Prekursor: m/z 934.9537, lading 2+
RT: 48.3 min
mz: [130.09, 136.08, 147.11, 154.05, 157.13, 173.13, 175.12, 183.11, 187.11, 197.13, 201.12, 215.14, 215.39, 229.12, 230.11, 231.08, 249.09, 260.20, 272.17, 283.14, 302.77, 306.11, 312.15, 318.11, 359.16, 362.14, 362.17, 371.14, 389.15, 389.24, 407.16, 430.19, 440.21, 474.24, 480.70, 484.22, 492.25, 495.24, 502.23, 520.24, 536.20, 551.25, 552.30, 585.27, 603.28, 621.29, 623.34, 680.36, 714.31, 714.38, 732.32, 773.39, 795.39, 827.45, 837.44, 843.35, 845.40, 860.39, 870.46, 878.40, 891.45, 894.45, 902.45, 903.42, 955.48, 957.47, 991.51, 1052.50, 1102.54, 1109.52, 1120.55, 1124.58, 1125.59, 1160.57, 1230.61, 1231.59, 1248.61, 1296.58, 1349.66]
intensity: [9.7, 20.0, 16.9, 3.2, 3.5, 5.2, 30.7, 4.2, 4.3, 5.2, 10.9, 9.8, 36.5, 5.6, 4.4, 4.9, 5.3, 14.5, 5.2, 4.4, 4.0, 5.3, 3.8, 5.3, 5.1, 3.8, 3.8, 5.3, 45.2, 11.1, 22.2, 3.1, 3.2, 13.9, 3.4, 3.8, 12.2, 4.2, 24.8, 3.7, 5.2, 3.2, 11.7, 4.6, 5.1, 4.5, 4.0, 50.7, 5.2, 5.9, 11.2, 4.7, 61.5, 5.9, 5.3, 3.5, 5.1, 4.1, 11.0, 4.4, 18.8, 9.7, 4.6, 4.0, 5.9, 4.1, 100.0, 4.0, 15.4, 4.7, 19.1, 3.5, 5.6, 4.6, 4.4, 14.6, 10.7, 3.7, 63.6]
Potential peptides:
1) ASM[+15.9949]TITQQ[+0.9840]PVN[+0.9840]GAYEIK 98%
Modified residues: oxidation on M3, deamidation on Q8 and deamidation on N11
Theoretical neutral mass: 1867.8873 Da
Mass error: +2.9 ppm
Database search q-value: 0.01
Neutral mass: 1867.893 Da
Order not fixed by the main ion series: A1-M3
Peak labels: 130.09 [y1-NH3], 136.08 [imm. Y], 147.11 [y1], 197.13 [internal-PV], 215.14 [internal-TI], 230.11 [internal-TQ], 231.08 [internal-M[+15.9949]T-H2O], 249.09 [internal-M[+15.9949]T], 260.20 [y2], 306.11 [b3], 312.15 [internal-PVN[+0.9840]], 359.16 [internal-TQQ[+0.9840]], 362.17 [internal-M[+15.9949]TI], 389.15 [b4-H2O], 389.24 [y3], 407.16 [b4], 440.21 [internal-PVN[+0.9840]GA], 492.25 [a5], 502.23 [b5-H2O], 520.24 [b5], 552.30 [y4], 603.28 [b6-H2O], 621.29 [b6], 623.34 [y5], 680.36 [y6], 732.32 [b7-NH3], 773.39 [y14-H2O^2+], 795.39 [y7], 860.39 [b8-H2O], 878.40 [b8], 894.45 [y8], 991.51 [y9], 1102.54 [y10-H2O], 1120.55 [y10], 1230.61 [y11-H2O], 1231.59 [y11-NH3], 1248.61 [y11], 1349.66 [y12]

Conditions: Digested with trypsin. MS instrument: Q Exactive.